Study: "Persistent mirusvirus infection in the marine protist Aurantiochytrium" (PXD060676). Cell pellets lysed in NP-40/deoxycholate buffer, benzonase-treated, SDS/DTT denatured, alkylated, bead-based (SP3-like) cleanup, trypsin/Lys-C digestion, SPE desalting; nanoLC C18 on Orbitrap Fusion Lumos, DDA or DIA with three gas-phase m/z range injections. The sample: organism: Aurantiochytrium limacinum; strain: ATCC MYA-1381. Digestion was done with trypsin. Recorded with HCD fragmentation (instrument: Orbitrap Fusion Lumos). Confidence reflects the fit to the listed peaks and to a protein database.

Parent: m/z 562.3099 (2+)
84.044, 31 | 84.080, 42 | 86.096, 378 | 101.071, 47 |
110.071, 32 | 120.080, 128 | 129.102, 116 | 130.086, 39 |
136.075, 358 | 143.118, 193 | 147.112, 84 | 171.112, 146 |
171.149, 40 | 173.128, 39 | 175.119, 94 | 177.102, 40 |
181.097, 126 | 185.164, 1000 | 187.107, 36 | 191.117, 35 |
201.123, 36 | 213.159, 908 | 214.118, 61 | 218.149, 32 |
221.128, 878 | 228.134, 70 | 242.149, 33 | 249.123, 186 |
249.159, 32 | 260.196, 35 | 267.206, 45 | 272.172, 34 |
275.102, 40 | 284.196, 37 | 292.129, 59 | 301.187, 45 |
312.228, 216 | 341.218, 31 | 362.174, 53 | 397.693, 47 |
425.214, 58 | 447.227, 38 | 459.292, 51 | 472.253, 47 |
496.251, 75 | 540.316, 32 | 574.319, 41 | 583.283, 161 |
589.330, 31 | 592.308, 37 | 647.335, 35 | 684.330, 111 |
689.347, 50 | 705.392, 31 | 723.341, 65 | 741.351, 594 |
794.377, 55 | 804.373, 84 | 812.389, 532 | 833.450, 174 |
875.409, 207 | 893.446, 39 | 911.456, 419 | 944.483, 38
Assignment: LVVAGTSAYSR
Assignment confidence: 99%
Modified residues: none; Chemical formula: C49H82N14O16; Calculated monoisotopic mass: 1122.6033 Da; Share of listed intensity explained: 63%; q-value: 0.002; Order taken from the database: L1-V2, Y9-S10
Peaks accounted for:
mz,ion
185.164,a2
213.159,b2
741.351,y7
812.389,y8
911.456,y9
86.096,imm(L/I)
136.075,imm(Y)
312.228,b3
143.118,VA-CO internal
583.283,y5
171.112,VA internal
684.330,y6
175.119,y1
496.251,y4
228.134,VAG internal
723.341,y7-H2O
425.214,y3
794.377,y8-H2O
362.174,y7-H2O^2
397.693,y8-H2O^2
893.446,y9-H2O
447.227,y9-H2O^2